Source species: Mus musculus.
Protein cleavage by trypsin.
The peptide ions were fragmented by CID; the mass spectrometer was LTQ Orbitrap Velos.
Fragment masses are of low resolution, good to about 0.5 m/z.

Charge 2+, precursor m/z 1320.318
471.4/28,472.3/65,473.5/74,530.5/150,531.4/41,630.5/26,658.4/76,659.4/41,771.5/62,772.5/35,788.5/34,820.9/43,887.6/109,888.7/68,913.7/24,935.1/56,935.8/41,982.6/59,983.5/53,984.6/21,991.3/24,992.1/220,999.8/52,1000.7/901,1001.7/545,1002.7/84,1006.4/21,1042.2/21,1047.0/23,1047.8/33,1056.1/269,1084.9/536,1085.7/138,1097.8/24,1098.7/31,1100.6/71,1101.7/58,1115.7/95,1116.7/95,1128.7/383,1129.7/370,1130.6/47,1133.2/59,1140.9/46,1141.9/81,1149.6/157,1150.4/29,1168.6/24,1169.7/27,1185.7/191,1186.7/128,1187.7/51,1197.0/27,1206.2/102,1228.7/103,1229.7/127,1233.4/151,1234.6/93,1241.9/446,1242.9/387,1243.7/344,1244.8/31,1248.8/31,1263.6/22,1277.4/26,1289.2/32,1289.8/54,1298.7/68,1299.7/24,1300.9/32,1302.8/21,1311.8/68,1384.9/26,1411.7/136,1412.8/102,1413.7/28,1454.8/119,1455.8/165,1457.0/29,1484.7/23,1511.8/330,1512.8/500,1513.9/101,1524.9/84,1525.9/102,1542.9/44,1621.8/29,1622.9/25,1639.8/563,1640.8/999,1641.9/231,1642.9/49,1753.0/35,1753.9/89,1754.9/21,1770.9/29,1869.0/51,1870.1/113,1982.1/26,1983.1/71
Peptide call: [TMT6plex]-IEGELK[TMT6plex]GPELDLK[TMT6plex]GPK[TMT6plex]
Assignment confidence: 0.99
Theoretical neutral mass: 2638.6081 Da | Bond coverage: 12 of 15 | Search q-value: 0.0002 | From protein: AHNAK nucleoprotein (Ahnak, E9Q616) | Residues: 2321-2336 | Protein's organism: Mus musculus | Order not shown by the fragments: P8-E9, G14-K16
Fragment assignments:
- b2, 472.3
- y3, 530.5
- y3 isotope, 531.4
- b4, 658.4
- b4 isotope, 659.4
- b5, 771.5
- b5 isotope, 772.5
- y4, 887.6
- y4 isotope, 888.7
- y11 2+, 935.1
- y12 2+, 992.1
- y5, 1000.7
- y5 isotope, 1001.7
- y13 2+, 1056.1
- y14 2+, 1084.9
- y6-NH3, 1098.7
- a6, 1100.6
- y6, 1115.7
- b6, 1128.7
- y15 2+, 1149.6
- b7-NH3, 1168.6
- b7, 1185.7
- b7 isotope, 1186.7
- y7, 1228.7
- b9, 1411.7
- b9 isotope, 1412.8
- y9, 1454.8
- y10, 1511.8
- b10, 1524.9
- b11-H2O, 1621.8
- b11, 1639.8
- b12, 1753.0
- y11, 1869.0